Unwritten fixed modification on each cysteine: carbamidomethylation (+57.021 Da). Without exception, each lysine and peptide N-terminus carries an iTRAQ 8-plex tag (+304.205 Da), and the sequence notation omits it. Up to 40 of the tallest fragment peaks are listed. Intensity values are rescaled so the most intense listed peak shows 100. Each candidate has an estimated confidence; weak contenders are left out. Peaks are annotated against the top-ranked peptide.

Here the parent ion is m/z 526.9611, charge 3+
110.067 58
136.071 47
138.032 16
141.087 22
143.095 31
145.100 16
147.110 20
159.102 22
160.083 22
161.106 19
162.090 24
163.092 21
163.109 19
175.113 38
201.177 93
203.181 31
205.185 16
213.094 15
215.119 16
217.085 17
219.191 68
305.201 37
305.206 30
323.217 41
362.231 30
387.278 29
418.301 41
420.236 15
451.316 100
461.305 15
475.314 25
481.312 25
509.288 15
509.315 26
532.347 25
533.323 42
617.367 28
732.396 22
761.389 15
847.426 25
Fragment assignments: y3 at 387.28; y5 at 617.37; y6 at 732.40; y7 at 847.43; b1 at 418.30; b3 at 532.35
Possible peptides:
1. LGGTVDDTELVR | firm, 99%
Monoisotopic mass: 1577.8568 Da | Error: +3.0 ppm | From protein: T-complex protein 1 subunit delta (Ahy_B03g062418, A0A444ZUB2) | Protein positions: 208-219

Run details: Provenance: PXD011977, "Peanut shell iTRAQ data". Sampled organism(s): Arachis hypogaea. Recorded for this sample: run type: fraction series; material: shell; extract: high-pH reversed-phase peptide fraction; itraq channels: mixed treatment conditions. The peptides result from digestion with trypsin. Measurements were performed with TripleTOF 5600 as the instrument.